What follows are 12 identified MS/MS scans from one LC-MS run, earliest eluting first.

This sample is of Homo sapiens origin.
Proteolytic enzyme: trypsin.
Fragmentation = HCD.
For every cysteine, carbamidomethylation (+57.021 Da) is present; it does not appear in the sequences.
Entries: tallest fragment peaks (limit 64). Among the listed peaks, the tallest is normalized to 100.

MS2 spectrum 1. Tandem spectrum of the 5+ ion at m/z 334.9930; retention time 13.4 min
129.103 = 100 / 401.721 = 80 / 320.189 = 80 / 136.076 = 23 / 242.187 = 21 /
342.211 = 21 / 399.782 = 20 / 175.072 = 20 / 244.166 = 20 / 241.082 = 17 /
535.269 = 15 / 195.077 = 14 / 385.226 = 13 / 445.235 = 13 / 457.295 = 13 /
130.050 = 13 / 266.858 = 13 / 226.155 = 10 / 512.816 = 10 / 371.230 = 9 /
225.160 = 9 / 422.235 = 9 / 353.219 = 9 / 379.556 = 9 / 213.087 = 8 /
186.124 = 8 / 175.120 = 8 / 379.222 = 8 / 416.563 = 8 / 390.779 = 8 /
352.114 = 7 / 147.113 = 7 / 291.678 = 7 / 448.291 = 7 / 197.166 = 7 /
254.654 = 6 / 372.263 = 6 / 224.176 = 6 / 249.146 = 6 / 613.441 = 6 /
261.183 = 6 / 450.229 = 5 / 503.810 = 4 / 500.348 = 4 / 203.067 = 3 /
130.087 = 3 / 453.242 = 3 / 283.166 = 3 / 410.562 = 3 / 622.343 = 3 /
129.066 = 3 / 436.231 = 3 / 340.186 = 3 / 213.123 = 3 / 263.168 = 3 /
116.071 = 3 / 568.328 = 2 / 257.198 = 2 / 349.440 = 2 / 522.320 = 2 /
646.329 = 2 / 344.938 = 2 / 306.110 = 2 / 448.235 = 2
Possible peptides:
1. KLEEEEDGKLKKPK | very strong, 99%
Elemental formula: C73H127N19O25 | Error: +2.1 ppm | Bonds covered: 8 of 13 | Source protein: DNA topoisomerase 1 (TOP1, P11387) | Residues: 164-177 | Observed mass: 1669.929 Da | Order not shown by the fragments: K1-L2, G8-K9, L10-K11
Peak labels:
129.103	y1-H2O
242.187	b2
399.782	y7²⁺
244.166	y2
457.295	y8²⁺
266.858	y7³⁺
226.155	y2-H2O
512.816	y9-H2O²⁺
371.230	b3
225.160	b2-NH3
353.219	b3-H2O
147.113	y1
448.291	y8-H2O²⁺
372.263	y3
224.176	b2-H2O
613.441	y5
130.087	y1-NH3

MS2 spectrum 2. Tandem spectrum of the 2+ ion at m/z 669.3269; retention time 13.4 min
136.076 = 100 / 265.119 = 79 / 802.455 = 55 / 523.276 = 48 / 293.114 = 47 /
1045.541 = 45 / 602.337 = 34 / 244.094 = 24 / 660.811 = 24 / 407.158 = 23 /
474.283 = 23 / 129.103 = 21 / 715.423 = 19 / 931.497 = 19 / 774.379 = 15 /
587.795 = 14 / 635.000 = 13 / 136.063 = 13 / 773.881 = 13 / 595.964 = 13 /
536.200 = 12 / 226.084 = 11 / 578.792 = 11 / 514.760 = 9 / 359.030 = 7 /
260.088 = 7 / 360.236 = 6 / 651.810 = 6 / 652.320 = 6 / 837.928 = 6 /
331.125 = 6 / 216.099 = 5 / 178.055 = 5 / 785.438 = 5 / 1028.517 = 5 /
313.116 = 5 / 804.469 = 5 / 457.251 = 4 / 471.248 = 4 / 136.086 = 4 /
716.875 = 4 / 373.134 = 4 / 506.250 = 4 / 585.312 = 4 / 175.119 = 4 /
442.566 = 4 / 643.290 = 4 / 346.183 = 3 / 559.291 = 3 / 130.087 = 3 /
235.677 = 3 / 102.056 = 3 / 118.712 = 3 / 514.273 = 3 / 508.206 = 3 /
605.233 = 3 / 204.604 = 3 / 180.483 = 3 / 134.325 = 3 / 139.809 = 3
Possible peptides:
1. YENESLQNGRK | very strong, 99%
Elemental formula: C55H88N18O21 | Error: +1.6 ppm | Bonds covered: 8 of 10 | Source protein: Proliferation marker protein Ki-67 (MKI67, P46013) | Residues: 97-107 | Observed mass: 1336.639 Da | Order not shown by the fragments: G9-K11
Peak labels:
136.076	immonium Y
265.119	a2
802.455	y7
523.276	y9²⁺
293.114	b2
1045.541	y9
602.337	y5
244.094	int. EN
660.811	prec-NH3²⁺
407.158	b3
474.283	y4
129.103	y1-H2O
715.423	y6
931.497	y8
587.795	y10²⁺
536.200	b4
226.084	int. EN-H2O
578.792	y10-H2O²⁺
514.760	y9-NH3²⁺
360.236	y3
331.125	int. NES
216.099	int. EN-CO
1028.517	y9-NH3
313.116	int. NES-H2O
457.251	y4-NH3
373.134	int. ENE
585.312	y5-NH3
130.087	y1-NH3
102.056	immonium E
514.273	y9-H2O²⁺
508.206	a4

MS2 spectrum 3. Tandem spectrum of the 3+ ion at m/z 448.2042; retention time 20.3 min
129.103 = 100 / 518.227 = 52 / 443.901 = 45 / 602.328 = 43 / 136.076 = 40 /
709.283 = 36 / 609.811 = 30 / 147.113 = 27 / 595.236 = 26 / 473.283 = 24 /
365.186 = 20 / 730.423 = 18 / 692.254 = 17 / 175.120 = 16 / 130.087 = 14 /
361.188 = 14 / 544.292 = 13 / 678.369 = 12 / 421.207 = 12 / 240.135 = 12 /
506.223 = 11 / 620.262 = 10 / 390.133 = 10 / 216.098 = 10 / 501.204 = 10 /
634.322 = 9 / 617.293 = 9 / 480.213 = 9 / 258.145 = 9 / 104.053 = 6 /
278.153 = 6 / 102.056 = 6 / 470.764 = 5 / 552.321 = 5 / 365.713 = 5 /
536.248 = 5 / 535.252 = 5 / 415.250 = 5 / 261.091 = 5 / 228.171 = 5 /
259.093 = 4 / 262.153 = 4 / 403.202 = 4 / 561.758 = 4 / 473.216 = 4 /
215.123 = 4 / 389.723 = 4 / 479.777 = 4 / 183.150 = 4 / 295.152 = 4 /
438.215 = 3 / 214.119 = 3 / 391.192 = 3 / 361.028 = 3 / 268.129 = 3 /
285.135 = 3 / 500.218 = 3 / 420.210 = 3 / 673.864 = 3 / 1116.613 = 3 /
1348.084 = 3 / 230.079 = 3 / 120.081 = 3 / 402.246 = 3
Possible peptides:
1. KEYNVNDDSMK | very strong, 99%
Elemental formula: C55H87N15O22S | Error: +2.7 ppm | Bonds covered: 9 of 10 | Source protein: Helicase-like transcription factor (HLTF, Q14527) | Residues: 330-340 | Observed mass: 1341.591 Da | Order not shown by the fragments: K1-E2
Peak labels:
129.103	y1-H2O
518.227	b4-NH3
136.076	immonium Y
709.283	y6
147.113	y1
595.236	y5
365.186	y3
692.254	y6-NH3
130.087	y1-NH3
421.207	b3
240.135	b2-H2O
506.223	int. EYNV
634.322	b5
617.293	b5-NH3
480.213	y4
258.145	b2
104.053	immonium M
278.153	y2
102.056	immonium E
535.252	b4
403.202	b3-H2O
268.129	b4²⁺

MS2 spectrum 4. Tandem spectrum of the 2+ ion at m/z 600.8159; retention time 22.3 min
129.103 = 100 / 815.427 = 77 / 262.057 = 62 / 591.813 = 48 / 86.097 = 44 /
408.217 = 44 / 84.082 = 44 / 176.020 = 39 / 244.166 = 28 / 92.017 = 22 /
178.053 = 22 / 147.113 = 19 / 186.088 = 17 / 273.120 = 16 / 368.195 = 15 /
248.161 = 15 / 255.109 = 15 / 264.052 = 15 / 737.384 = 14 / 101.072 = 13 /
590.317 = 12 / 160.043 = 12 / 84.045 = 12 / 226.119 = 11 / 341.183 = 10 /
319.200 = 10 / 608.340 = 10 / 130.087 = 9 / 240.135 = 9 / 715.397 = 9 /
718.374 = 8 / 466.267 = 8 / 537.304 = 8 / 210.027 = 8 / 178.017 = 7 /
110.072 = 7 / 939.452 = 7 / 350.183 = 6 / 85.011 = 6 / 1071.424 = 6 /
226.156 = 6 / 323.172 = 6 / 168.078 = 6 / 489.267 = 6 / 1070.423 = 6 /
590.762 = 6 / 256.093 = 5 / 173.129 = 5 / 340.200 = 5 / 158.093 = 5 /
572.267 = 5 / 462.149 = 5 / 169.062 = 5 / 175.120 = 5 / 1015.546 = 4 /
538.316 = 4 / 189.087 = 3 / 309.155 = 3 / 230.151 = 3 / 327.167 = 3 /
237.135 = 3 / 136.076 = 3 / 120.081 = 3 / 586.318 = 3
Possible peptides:
1. QGSLPQTSSAPK | very strong, 99%
Elemental formula: C50H85N15O19 | Error: +2.2 ppm | Bonds covered: 8 of 11 | Source protein: Zinc finger protein 777 (ZNF777, Q9ULD5) | Residues: 53-64 | Observed mass: 1199.617 Da | Order not shown by the fragments: Q1-G2, S8-A10
Peak labels:
129.103	y1-H2O
815.427	y8
591.813	prec-H2O²⁺
86.097	immonium L/I
408.217	y8²⁺
84.082	immonium K-NH3
244.166	y2
147.113	y1
186.088	b2
273.120	b3
368.195	b4-H2O
255.109	b3-H2O
101.072	a1
590.317	y6
84.045	immonium Q-NH3
226.119	int. PQ
130.087	y1-NH3
718.374	y7
939.452	b10-H2O
226.156	y2-H2O
168.078	b2-H2O
489.267	y5
256.093	b3-NH3
158.093	a2
572.267	int. PQTSSA
169.062	b2-NH3
1015.546	y10
189.087	int. TS
309.155	int. PQT-H2O
327.167	int. PQT

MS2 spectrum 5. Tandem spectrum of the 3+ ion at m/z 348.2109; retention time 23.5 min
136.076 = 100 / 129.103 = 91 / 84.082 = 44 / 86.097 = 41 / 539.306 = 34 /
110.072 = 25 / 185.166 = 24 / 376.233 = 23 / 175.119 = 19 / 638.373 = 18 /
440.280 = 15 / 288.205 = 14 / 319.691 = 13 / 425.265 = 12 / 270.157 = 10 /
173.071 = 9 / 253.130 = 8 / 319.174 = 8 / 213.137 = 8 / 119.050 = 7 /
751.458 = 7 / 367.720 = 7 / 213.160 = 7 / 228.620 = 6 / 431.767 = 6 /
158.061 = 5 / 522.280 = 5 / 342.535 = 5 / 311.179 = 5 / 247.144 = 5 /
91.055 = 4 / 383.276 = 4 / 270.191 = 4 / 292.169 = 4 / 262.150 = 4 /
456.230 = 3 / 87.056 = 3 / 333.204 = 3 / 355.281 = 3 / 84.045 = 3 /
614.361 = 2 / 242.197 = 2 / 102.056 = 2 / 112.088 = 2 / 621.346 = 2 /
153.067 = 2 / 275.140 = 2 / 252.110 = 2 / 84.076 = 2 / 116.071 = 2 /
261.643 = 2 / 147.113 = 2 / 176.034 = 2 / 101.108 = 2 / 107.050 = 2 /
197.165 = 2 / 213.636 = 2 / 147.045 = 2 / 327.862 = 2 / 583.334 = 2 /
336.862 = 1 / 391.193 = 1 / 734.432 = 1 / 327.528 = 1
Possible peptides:
1. YKLVNHIR | very strong, 99%
Elemental formula: C48H79N15O11 | Error: +2.4 ppm | Bonds covered: 7 of 7 | Observed mass: 1041.611 Da | Order not shown by the fragments: none
Peak labels:
136.076	immonium Y
84.082	immonium K-NH3
86.097	immonium L/I
539.306	y4
110.072	immonium H
185.166	int. LV-CO
376.233	y6²⁺
175.119	y1
638.373	y5
440.280	y7²⁺
288.205	y2
319.691	y5²⁺
425.265	y3
270.157	y4²⁺
213.137	y3²⁺
751.458	y6
367.720	y6-NH3²⁺
213.160	int. LV
431.767	y7-NH3²⁺
522.280	y4-NH3
342.535	prec-NH3³⁺
311.179	y5-NH3²⁺
270.191	y2-H2O
292.169	b2
87.056	immonium N
112.088	immonium R-NH3
621.346	y5-NH3
275.140	b2-NH3
252.110	int. NH
261.643	y4-NH3²⁺
101.108	immonium K
734.432	y6-NH3

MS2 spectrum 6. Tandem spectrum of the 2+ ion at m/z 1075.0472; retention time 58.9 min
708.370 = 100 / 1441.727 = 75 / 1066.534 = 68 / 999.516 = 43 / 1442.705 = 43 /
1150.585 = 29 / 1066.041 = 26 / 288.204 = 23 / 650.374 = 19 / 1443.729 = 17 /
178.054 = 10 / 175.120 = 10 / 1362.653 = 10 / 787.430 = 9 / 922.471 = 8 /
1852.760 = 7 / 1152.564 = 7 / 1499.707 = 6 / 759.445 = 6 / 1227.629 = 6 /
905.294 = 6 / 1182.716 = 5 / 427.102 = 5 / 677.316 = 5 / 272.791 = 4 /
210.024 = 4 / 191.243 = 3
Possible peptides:
1. VGHSIRHPDVEVDGFSELR | strong, 90%
Elemental formula: C93H145N29O30 | Error: +4.0 ppm | Bonds covered: 7 of 18 | Source protein: Poly [ADP-ribose] polymerase 1 (PARP1, P09874) | Residues: 60-78 | Observed mass: 2148.080 Da | Order not shown by the fragments: V1-R6, P8-D9, V10-E11, V12-D13, G14-E17
Peak labels:
708.370	y6
1441.727	b13
1066.534	prec-NH3²⁺
999.516	b9
1150.585	y10
1066.041	prec-H2O²⁺
288.204	y2
650.374	b6
175.120	y1
1362.653	y12
787.430	b7
922.471	y8
1499.707	y13
759.445	a7
1227.629	b11

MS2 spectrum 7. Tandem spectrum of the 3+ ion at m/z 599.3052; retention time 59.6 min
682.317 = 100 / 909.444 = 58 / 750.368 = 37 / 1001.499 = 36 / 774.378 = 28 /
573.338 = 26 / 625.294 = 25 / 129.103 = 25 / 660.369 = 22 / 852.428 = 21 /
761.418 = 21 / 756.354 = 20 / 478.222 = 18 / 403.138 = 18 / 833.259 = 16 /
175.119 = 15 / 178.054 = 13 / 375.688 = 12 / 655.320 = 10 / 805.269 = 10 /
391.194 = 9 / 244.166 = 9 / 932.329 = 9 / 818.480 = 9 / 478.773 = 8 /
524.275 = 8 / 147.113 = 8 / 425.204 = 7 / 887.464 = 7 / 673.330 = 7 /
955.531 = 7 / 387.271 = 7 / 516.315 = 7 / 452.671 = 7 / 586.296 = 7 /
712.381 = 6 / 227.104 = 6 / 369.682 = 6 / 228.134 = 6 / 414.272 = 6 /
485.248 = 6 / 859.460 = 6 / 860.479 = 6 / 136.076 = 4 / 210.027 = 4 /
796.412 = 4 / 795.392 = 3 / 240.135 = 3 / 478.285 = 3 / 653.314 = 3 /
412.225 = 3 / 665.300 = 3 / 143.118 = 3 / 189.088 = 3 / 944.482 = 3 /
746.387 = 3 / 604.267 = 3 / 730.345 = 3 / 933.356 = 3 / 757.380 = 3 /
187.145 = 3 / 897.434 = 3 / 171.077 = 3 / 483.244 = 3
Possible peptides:
1. GREAATSTLGGLGFSSER | very strong, 99%
Elemental formula: C74H122N24O28 | Error: +4.3 ppm | Bonds covered: 12 of 17 | Source protein: BCL-6 corepressor (BCOR, Q6W2J9) | Residues: 101-118 | Observed mass: 1794.894 Da | Order not shown by the fragments: G1-A5, S16-E17
Peak labels:
682.317	y6
909.444	y9
1001.499	b11
774.378	b8
625.294	y5
852.428	y8
756.354	b8-H2O
478.222	y4
175.119	y1
655.320	b7-H2O
391.194	y3
887.464	b9
673.330	b7
586.296	b6
228.134	int. LGG
485.248	b5
859.460	a9
795.392	y7
665.300	y6-NH3
189.088	int. TS
944.482	b10
171.077	int. TS-H2O
Apparently also in the isolation window: EKLGCQDAFPEVYDK (3+, m/z 600.28): y1 147.113, y3 425.204, y4 524.275, y5 653.314, y6 750.368, y7 897.434

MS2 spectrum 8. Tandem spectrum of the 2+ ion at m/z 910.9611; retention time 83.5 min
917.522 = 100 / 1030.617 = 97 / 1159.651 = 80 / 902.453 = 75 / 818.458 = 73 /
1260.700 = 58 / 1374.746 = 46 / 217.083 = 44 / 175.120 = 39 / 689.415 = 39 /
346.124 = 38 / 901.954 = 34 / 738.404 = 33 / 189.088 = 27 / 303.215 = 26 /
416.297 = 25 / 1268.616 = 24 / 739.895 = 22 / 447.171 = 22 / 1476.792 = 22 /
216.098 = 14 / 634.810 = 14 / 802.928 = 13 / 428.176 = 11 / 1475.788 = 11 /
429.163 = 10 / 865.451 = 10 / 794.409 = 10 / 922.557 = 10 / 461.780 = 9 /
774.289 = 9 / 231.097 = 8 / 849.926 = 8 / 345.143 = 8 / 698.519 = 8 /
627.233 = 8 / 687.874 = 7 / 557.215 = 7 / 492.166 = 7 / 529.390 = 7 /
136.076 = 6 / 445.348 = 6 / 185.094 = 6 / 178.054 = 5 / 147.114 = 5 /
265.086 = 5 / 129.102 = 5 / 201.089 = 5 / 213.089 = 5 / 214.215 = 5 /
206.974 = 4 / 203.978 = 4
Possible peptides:
1. SEETNTEIVECILKR | very strong, 99%
Elemental formula: C75H129N21O29S | Error: +5.0 ppm | Bonds covered: 13 of 14 | Source protein: Proliferation marker protein Ki-67 (MKI67, P46013) | Residues: 893-907 | Observed mass: 1819.908 Da | Order not shown by the fragments: S1-E2
Peak labels:
917.522	y7
1030.617	y8
1159.651	y9
902.453	prec-NH3²⁺
818.458	y6
1260.700	y10
1374.746	y11
217.083	b2
175.120	y1
689.415	y5
346.124	b3
901.954	prec-H2O²⁺
738.404	y12²⁺
189.088	a2
303.215	y2
416.297	y3
447.171	b4
216.098	int. TN
802.928	y13²⁺
1475.788	y12
429.163	b4-H2O
794.409	y13-NH3²⁺
774.289	b7-NH3
231.097	int. ET
345.143	int. ETN
687.874	y11²⁺
529.390	y4
213.089	int. ET-H2O

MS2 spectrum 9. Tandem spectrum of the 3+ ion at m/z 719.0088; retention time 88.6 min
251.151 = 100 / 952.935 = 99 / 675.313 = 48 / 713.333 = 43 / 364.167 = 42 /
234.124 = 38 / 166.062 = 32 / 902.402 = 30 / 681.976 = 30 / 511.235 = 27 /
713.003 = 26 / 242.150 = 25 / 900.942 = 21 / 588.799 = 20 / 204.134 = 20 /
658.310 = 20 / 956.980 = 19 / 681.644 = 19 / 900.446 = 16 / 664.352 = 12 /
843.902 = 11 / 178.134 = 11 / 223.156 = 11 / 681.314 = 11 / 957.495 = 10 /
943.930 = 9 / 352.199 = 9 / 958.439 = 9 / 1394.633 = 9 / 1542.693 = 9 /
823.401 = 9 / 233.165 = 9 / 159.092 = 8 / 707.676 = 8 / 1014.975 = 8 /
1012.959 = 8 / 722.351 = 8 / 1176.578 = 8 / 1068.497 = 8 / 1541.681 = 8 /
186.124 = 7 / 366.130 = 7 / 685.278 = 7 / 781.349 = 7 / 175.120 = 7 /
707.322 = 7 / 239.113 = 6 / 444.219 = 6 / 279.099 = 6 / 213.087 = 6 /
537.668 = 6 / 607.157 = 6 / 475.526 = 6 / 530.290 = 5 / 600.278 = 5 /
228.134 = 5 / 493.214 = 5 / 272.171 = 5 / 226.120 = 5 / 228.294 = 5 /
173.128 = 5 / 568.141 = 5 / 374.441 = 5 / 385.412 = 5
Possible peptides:
1. LHTGERPFVCNWFFCGK | strong, 90%
Elemental formula: C99H139N27O24S2 | Error: +5.5 ppm | Bonds covered: 8 of 16 | Source protein: Transcription factor Sp2 (SP2, Q02086) | Residues: 548-564 | Observed mass: 2154.005 Da | Order not shown by the fragments: G4-C10, N11-W12, G16-K17
Peak labels:
251.151	b2
952.935	y15²⁺
713.333	prec-NH3³⁺
364.167	y3
902.402	y14²⁺
681.976	y16³⁺ 13C2
511.235	y4
713.003	prec-H2O³⁺
204.134	y2
658.310	y5
681.644	y16³⁺ 13C
223.156	a2
681.314	y16³⁺
943.930	y15-H2O²⁺
352.199	b3
958.439	y7
159.092	immonium W
1012.959	y16-NH3²⁺
186.124	y2-H2O
239.113	int. HT
444.219	int. TGER

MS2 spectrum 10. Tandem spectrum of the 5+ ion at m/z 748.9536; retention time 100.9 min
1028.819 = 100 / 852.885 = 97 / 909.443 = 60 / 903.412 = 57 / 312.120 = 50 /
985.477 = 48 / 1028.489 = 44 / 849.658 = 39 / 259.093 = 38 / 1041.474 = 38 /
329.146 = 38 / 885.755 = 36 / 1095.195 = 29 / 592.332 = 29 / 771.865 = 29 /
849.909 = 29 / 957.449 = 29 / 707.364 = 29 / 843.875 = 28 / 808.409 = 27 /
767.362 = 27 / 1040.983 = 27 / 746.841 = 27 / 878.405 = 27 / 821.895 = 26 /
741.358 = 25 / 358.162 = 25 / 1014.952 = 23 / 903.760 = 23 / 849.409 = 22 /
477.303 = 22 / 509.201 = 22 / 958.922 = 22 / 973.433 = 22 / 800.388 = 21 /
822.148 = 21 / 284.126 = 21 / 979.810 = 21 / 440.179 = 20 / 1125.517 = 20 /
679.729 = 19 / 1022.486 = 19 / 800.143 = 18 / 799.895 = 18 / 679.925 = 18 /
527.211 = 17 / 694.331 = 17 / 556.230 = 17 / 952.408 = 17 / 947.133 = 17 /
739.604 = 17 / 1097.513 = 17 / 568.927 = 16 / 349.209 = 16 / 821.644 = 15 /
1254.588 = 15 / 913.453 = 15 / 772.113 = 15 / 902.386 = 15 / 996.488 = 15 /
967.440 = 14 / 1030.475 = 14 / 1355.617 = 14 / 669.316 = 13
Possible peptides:
1. EEAQSLEDLAGFKELFQTPDHTEESTTDDKTTK | very strong, 99%
Elemental formula: C159H246N40O64 | Error: +2.4 ppm | Bonds covered: 22 of 32 | Source protein: Proliferation marker protein Ki-67 (MKI67, P46013) | Residues: 2068-2100 | Observed mass: 3739.732 Da | Order not shown by the fragments: A3-Q4, S5-L6, L9-A10, G11-E14, P19-D20, T31-K33
Peak labels:
1028.819	y27³⁺ 13C
852.885	y15²⁺
909.443	y8
903.412	y16²⁺
312.120	b3-H2O
985.477	y26³⁺
1028.489	y27³⁺
259.093	b2
329.146	int. EAQ
885.755	y23³⁺
1095.195	y29³⁺
592.332	y5
707.364	y6
843.875	y15-H2O²⁺
808.409	y7
1040.983	y18²⁺
746.841	y13²⁺
821.895	b15-H2O²⁺
358.162	int. LED
477.303	y4
958.922	y17-NH3²⁺
440.179	b4-H2O
1125.517	y10
527.211	b5-H2O
947.133	y25³⁺
1097.513	y19²⁺
568.927	y15³⁺
349.209	y3
1254.588	y11
902.386	b8
996.488	y9
967.440	y17²⁺
1355.617	y12
669.316	y12-H2O²⁺

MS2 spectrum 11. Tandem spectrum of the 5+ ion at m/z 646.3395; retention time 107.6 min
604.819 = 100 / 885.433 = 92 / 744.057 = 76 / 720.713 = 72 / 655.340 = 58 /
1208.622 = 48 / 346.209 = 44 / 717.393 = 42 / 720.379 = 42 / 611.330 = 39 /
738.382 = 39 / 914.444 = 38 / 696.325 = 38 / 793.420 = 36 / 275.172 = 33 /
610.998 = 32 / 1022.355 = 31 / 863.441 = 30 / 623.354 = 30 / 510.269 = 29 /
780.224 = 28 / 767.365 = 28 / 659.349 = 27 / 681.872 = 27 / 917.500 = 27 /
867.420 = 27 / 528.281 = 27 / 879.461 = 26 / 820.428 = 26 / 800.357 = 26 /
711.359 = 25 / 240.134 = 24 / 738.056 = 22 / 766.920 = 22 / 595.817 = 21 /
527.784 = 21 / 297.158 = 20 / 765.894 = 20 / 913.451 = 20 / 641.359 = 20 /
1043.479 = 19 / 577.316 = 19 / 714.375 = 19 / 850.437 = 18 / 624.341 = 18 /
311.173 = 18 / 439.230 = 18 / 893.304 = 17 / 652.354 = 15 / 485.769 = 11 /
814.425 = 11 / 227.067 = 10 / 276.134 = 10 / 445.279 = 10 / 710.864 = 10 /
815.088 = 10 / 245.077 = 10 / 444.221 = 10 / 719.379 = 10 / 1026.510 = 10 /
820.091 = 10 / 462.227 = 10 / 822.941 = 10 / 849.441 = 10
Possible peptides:
1. EKAQALEDLAGFKELFQTPGHTEELVAAGK | very strong, 99%
Elemental formula: C144H227N37O47 | Error: +3.1 ppm | Bonds covered: 16 of 29 | Source protein: Proliferation marker protein Ki-67 (MKI67, P46013) | Residues: 1216-1245 | Observed mass: 3226.661 Da | Order not shown by the fragments: E1-A5, G11-F12, K13-E14, L15-F16, P19-G20, T22-L25, A28-K30
Peak labels:
604.819	y12²⁺
885.433	b8
744.057	y21³⁺
720.713	y20³⁺ 13C
655.340	y13²⁺
1208.622	y12
346.209	y4
720.379	y20³⁺
275.172	y3
623.354	b6-H2O
510.269	b5-H2O
917.500	y9
867.420	b8-H2O
528.281	b5
820.428	y23³⁺ 13C
240.134	b2-H2O
595.817	y12-H2O²⁺
527.784	y10²⁺
765.894	b14²⁺
641.359	b6
624.341	b6-NH3
311.173	b3-H2O
439.230	b4-H2O
652.354	y18³⁺
227.067	int. ED-H2O
276.134	int. FQ
445.279	y5
710.864	y14-NH3²⁺
245.077	int. ED
719.379	y14²⁺
820.091	y23³⁺
849.441	y16²⁺

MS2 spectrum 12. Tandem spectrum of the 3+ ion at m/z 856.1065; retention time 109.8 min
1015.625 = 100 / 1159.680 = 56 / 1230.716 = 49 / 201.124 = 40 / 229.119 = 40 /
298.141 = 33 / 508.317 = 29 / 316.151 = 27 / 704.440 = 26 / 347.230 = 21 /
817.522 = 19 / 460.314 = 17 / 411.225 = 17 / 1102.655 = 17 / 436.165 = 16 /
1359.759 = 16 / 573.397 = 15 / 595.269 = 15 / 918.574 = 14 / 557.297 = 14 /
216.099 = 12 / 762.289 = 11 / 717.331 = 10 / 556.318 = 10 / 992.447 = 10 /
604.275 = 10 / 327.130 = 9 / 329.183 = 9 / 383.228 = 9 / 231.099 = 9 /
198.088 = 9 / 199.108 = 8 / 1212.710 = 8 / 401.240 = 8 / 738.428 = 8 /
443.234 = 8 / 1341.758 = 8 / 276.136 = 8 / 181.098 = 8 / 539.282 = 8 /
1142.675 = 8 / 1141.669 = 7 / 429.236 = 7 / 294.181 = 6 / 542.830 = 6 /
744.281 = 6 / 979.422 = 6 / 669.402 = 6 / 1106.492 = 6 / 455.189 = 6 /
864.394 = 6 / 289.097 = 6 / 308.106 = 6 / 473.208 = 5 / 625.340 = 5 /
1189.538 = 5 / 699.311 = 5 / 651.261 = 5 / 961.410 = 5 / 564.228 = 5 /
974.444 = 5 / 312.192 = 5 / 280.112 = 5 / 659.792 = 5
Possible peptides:
1. VESIQCFQNTEAGSPTIMLLSLK | very strong, 99%
Elemental formula: C111H184N28O37S2 | Error: +6.2 ppm | Bonds covered: 19 of 22 | Source protein: Helicase-like transcription factor (HLTF, Q14527) | Residues: 891-913 | Observed mass: 2565.298 Da | Order not shown by the fragments: V1-E2, S21-K23
Peak labels:
1015.625	y9
1159.680	y11
1230.716	y12
201.124	a2
229.119	b2
298.141	b3-H2O
508.317	y9²⁺
316.151	b3
704.440	y6
347.230	y3
817.522	y7
460.314	y4
411.225	b4-H2O
1102.655	y10
436.165	int. QCF
1359.759	y13
573.397	y5
918.574	y8
557.297	b5
216.099	int. NT
717.331	b6
556.318	int. PTIML
992.447	b8
329.183	int. SIQ
231.099	int. TE
198.088	int. NT-H2O
199.108	int. PT
1212.710	y12-H2O
401.240	a4
443.234	int. PTIM
1341.758	y13-H2O
276.136	int. FQ
181.098	int. PT-H2O
539.282	b5-H2O
1142.675	y11-H2O 13C
1141.669	y11-H2O
429.236	b4
294.181	int. PTI-H2O
542.830	y10-H2O²⁺
669.402	int. PTIMLL
1106.492	b9
864.394	b7
289.097	int. QC
308.106	int. CF
1189.538	b10-H2O
699.311	b6-H2O
564.228	int. QCFQ
974.444	b8-H2O
312.192	int. PTI
280.112	int. CF-CO